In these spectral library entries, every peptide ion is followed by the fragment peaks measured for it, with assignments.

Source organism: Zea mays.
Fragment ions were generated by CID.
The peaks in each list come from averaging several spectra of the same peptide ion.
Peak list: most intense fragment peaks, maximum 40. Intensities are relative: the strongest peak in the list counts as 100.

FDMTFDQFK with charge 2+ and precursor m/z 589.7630
191.113 5
235.104 11 a2
263.099 16 b2
294.178 8 y2
346.137 5
348.191 10
394.140 5 b3
405.208 5 y3-NH3
406.208 5
422.234 6 y3
450.200 5 y7-NH3(2+)
477.171 16 b4-H2O
481.208 6
484.286 6
488.789 8
492.206 7 int. TFDQ
537.260 32 y4
573.310 14
623.239 9
638.851 5
666.332 7
684.327 55 y5
686.319 8
687.851 5
702.357 16
704.652 5
705.333 6
740.267 6
767.355 6 y6-H2O
770.297 7
785.374 100 y6
832.418 5
833.394 32
836.456 7
845.398 5
851.408 6
863.501 7
916.415 64 y7
980.456 16
1031.438 52 y8
Conf.: 99%